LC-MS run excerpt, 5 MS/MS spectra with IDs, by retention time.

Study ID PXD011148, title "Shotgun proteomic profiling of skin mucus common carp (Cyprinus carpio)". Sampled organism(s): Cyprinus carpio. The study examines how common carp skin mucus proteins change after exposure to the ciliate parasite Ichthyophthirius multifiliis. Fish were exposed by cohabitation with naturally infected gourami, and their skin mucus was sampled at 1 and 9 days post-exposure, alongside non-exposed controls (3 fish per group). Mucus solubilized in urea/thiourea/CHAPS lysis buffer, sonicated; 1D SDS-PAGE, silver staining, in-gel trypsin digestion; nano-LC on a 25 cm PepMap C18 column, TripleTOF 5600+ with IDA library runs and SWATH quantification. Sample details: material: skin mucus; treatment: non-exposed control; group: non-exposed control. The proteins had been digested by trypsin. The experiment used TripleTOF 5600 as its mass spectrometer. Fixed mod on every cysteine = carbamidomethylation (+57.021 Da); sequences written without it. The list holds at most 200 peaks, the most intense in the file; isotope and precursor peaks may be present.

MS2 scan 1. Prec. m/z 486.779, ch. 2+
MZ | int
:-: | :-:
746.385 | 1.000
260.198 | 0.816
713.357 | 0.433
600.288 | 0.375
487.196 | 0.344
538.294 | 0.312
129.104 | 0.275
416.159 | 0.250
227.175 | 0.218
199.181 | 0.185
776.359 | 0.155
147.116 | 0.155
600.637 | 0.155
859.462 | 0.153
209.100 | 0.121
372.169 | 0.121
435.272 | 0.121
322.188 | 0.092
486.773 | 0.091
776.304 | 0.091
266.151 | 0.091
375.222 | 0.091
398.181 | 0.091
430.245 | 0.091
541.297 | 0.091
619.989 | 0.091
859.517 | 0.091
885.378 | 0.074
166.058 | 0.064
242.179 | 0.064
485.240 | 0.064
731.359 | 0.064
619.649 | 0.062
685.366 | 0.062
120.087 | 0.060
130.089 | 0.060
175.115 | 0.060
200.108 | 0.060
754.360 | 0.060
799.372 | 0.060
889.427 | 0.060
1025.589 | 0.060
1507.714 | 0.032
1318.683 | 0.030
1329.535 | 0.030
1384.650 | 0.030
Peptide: ILAHYDIK, probability 0.98
Mods: none; Theoretical neutral mass: 971.5440 Da; Share of listed intensity explained: 65%
What each peak is: 260.198 is y_2 | 375.222 is y_3 | 538.294 is y_4 | 746.385 is y_6 | 859.462 is y_7 | 430.245 is y_7(2+) | 227.175 is b_2 | 435.272 is b_4 | 713.357 is b_6 | 129.104 is y_1-H2O | 130.089 is y_1-NH3 | 199.181 is a_2 | 685.366 is a_6 | 322.188 is int LAH | 372.169 is int AHY | 416.159 is int HYD | 487.196 is int AHYD

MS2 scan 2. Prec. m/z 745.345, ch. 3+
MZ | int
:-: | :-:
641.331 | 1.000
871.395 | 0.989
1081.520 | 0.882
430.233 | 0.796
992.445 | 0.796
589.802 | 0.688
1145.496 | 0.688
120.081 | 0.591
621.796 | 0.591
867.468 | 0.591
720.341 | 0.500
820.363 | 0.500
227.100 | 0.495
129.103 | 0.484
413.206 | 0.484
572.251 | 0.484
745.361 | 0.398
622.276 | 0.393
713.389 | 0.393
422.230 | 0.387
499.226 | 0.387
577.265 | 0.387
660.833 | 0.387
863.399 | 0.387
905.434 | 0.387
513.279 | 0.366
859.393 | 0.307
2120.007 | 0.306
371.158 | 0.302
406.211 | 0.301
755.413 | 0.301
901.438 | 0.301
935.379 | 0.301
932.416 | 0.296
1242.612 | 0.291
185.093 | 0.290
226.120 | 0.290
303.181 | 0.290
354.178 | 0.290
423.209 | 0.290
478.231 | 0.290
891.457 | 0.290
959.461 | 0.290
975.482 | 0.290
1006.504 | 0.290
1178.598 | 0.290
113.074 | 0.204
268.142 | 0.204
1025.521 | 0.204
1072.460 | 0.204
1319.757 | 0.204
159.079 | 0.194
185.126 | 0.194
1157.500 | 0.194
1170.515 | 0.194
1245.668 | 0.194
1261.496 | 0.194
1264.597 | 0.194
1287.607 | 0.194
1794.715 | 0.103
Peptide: SPWSNKYEPPIDDGAM[Oxidation]PSAR, probability 0.90
Mods: oxidation on M16; Theoretical neutral mass: 2233.0110 Da; Share of listed intensity explained: 35%
What each peak is: 430.233 is y_4 | 577.265 is y_5 | 820.363 is y_8 | 935.379 is y_9 | 621.796 is y_12(2+) | 932.416 is y_17(2+) | 185.093 is b_2 | 572.251 is b_5 | 863.399 is b_7 | 992.445 is b_8 | 413.206 is y_4-NH3 | 513.279 is y_5-CH4SO | 641.331 is y_7-CH4SO | 1081.520 is y_11-CH4SO | 423.209 is b_7-H2O(2+) | 1072.460 is b_9-NH3

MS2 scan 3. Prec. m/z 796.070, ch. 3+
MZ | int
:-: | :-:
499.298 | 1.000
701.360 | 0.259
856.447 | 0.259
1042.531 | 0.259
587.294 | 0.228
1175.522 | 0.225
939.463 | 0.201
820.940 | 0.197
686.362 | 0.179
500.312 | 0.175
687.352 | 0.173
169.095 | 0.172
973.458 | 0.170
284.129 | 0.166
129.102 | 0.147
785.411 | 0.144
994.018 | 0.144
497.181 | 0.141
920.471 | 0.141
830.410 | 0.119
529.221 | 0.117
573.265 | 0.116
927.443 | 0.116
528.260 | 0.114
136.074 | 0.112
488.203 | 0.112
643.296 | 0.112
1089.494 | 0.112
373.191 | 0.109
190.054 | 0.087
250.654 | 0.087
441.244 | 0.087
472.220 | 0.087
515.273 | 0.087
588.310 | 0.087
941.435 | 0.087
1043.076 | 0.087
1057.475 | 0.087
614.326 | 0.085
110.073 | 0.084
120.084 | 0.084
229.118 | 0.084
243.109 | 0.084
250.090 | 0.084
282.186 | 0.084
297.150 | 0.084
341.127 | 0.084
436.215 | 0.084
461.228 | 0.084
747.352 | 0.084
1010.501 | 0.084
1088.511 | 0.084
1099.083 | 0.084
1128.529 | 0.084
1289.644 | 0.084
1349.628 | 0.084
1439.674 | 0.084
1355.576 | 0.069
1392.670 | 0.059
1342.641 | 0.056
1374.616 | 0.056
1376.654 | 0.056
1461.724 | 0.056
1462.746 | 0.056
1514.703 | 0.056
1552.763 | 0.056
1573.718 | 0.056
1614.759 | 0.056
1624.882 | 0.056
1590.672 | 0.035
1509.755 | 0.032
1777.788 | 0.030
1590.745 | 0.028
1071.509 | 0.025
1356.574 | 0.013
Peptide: [Acetyl]-M[Oxidation]LPFQAAPGQFADEVRQPGLR, probability 0.90
Mods: acetylation on the N-terminus and oxidation on M1; Theoretical neutral mass: 2385.1900 Da; Share of listed intensity explained: 17%
What each peak is: 785.411 is y_14(2+) | 820.940 is y_15(2+) | 856.447 is y_16(2+) | 920.471 is y_17(2+) | 994.018 is y_18(2+) | 1042.531 is y_19(2+) | 1099.083 is y_20(2+) | 190.054 is b_1 | 1552.763 is y_14-NH3 | 120.084 is immonium F

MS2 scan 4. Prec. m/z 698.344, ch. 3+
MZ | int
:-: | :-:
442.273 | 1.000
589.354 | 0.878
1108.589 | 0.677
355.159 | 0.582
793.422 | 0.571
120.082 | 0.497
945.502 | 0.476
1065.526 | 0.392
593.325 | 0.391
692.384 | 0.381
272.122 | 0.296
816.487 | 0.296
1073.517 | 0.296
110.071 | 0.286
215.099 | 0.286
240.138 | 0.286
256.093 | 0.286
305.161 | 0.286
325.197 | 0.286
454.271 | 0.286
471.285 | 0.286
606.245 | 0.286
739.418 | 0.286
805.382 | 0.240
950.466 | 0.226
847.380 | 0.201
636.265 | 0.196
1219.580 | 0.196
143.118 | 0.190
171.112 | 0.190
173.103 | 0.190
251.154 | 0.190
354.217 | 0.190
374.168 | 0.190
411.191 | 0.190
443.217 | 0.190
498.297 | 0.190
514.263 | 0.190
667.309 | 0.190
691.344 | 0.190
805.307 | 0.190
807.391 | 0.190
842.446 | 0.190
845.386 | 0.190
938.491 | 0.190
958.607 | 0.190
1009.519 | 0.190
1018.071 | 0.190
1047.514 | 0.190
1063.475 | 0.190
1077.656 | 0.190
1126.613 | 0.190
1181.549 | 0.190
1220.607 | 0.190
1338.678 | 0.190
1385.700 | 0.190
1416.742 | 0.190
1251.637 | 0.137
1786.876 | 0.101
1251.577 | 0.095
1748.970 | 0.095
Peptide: AAESLADPTEYENLFPGLR, probability 0.90
Mods: none; Theoretical neutral mass: 2092.0113 Da; Share of listed intensity explained: 27%
What each peak is: 442.273 is y_4 | 589.354 is y_5 | 816.487 is y_7 | 945.502 is y_8 | 1108.589 is y_9 | 1338.678 is y_11 | 272.122 is b_3 | 1220.607 is y_10-NH3 | 120.082 is immonium F

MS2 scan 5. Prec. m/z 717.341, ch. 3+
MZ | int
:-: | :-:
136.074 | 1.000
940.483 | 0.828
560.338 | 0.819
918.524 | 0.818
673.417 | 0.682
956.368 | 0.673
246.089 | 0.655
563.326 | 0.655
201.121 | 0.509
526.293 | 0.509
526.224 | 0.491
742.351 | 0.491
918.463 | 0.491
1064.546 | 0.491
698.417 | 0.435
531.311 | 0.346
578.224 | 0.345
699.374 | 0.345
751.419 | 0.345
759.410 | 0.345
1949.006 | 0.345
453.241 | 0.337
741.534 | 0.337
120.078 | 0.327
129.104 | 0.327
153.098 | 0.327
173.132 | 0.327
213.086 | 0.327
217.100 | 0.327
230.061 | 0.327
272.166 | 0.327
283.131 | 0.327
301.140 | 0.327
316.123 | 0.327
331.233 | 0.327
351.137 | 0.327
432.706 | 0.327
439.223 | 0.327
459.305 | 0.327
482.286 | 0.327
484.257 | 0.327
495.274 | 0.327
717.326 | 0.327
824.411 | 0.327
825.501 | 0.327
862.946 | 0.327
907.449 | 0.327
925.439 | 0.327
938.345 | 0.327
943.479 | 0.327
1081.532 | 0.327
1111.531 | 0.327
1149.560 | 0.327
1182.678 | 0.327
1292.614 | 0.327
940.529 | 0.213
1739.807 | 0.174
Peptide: ESYCTSLDLYNMLTGAIAK, probability 0.90
Mods: only the fixed ones; Theoretical neutral mass: 2149.0071 Da; Share of listed intensity explained: 26%
What each peak is: 331.233 is y_3 | 560.338 is y_6 | 673.417 is y_7 | 918.524 is y_9 | 956.368 is b_8 | 201.121 is y_2-NH3 | 272.166 is y_6-NH3(2+) | 1064.546 is y_10-NH3 | 938.345 is b_8-H2O | 136.074 is immonium Y